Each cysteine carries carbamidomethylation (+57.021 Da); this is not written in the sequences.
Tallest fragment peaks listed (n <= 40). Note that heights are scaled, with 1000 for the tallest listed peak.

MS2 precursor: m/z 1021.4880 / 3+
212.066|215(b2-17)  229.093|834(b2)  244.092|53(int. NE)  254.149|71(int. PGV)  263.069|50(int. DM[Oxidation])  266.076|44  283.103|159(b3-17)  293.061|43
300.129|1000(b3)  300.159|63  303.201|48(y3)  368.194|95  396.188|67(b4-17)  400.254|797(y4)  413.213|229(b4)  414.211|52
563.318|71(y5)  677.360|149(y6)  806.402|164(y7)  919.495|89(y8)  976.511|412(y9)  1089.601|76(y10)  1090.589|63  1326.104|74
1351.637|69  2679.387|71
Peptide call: NNAIVCNIGHFDNEIDM[Oxidation]LGLENYPGVK
Confidence: probable, 90%
Modifications: oxidation on M17
Calculated monoisotopic mass: 3061.4274 Da
Mass error: +4.8 ppm
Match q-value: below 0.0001
Order taken from the database: V5-M17, G25-K27

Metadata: In terms of species, the sample is from Glycine max. Conditions of this sample: material: leaf; setting: growth chamber, vermiculite; time: 28 days after planting. Digestion enzyme: trypsin. Recorded on Q Exactive HF.